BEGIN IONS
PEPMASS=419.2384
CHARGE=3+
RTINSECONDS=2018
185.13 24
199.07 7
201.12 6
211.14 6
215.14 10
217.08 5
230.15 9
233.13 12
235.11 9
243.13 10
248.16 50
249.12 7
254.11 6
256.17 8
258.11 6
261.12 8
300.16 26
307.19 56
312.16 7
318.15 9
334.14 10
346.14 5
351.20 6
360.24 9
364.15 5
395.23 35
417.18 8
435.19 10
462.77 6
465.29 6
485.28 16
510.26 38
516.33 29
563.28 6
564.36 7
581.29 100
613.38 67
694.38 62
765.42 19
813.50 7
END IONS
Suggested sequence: EALESLPGVGRK (confidence 90%)
Modifications: none | Chemical formula: C54H94N16O18 | Calculated monoisotopic mass: 1254.6932 Da | Mass error: +0.1 ppm | Intensity explained: 24% | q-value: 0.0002 | Organism: Chlorobaculum tepidum | Measured neutral mass: 1254.693 Da | Residues the ladder does not order: E1-E4, S5-L6, G8-V9, G10-K12
Matched peaks:
- y6++, 307.19
- y3+, 360.24
- y9-H2O++, 462.77
- y5+, 516.33
- y6+, 613.38
- y8+, 813.50
Probable second peptide in the scan: AALADFTK, charge 2, m/z 418.73; its peaks: y2+ 248.16, b3+ 256.17, y3+ 395.23, y4+ 510.26, y5+ 581.29, y6+ 694.38, y7+ 765.42

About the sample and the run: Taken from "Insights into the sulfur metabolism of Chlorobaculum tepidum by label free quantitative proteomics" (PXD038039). Origin (species): Chlorobaculum tepidum TLS. Conditions of this sample: material: extracellular sulfur globules; time: 40 hours post incubation. The digest was prepared with trypsin. The data were collected using HCD fragmentation.